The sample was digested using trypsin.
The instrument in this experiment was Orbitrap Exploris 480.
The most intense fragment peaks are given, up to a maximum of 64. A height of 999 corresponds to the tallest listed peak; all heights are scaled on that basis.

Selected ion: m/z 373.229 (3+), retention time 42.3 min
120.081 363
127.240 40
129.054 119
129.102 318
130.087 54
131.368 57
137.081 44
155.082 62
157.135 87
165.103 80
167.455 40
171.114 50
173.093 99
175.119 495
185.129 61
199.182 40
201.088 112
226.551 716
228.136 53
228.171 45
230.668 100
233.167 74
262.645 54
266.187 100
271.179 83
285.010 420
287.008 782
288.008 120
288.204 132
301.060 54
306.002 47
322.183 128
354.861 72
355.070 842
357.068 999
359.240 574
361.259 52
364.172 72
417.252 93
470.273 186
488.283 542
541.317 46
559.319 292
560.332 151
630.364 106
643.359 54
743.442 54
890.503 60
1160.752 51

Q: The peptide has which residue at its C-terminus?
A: Arginine (R).

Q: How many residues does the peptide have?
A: It has 10 residues.

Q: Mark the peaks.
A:
y1 175.119
y2 288.204
y3 359.240
y4 488.283
y5 559.319
y6 630.364
y7 743.442
y8 890.503
b2 228.171
y2-NH3 271.179
y4-H2O 470.273
immonium F 120.081

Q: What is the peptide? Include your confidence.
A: VKFLAAEALR
Est. probability: 99%

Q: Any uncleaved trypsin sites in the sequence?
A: 1, namely after K2.

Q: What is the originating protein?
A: fumarate reductase (NADH) (DAEQUDRAFT_730877, A0A165MPK2, Daedalea quercina), residues 260 to 269; it is shared, with other genes numbering 1.